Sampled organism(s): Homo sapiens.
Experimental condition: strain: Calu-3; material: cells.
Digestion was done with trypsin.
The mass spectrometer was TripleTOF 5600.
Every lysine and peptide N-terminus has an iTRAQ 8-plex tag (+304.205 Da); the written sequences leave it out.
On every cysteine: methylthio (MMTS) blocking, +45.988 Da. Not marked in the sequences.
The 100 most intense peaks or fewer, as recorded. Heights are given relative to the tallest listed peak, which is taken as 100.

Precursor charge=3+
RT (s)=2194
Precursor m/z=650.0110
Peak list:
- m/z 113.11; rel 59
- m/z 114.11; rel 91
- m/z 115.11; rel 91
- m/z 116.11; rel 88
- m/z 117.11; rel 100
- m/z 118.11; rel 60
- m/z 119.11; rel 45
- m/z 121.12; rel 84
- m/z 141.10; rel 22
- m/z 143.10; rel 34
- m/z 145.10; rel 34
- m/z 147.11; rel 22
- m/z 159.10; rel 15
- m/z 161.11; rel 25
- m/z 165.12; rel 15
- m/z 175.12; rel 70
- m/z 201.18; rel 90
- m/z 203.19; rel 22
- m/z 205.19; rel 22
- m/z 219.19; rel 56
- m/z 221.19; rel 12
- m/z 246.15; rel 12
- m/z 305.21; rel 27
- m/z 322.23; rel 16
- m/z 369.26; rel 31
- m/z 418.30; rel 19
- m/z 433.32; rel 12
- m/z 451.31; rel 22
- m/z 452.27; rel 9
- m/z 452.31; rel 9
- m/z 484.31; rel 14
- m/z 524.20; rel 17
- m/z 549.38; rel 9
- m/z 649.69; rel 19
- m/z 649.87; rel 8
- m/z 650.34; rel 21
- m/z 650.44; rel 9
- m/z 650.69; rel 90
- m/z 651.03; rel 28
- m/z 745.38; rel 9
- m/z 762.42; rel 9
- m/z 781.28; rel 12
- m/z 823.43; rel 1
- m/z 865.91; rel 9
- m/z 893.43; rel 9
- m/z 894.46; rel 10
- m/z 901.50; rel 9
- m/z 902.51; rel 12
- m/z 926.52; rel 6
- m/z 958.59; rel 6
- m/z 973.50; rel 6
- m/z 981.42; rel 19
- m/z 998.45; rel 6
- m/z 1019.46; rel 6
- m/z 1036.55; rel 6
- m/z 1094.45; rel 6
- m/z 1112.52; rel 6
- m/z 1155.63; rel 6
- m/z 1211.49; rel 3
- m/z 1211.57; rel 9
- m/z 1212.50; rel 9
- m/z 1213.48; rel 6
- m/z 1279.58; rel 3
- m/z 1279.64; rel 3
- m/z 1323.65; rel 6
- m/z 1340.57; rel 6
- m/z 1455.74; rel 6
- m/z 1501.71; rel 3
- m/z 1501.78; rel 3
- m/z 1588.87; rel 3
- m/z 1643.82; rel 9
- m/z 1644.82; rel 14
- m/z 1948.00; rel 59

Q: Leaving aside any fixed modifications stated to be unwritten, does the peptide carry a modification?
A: No, there is none to report.

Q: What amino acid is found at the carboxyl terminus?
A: Arginine [R].

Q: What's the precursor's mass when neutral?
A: M = (m/z − 1.00728) × 3 = 1947.011 Da.

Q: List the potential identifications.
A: KTETVQEACER
Estimated confidence: 95%

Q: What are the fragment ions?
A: 113.11 [reporter ion], 114.11 [reporter ion], 115.11 [reporter ion], 116.11 [reporter ion], 117.11 [reporter ion], 118.11 [reporter ion], 119.11 [reporter ion], 121.12 [reporter ion], 175.12 [y1], 369.26 [b1^2+], 484.31 [b3^2+], 524.20 [y4], 981.42 [y8], 1211.49 [y10]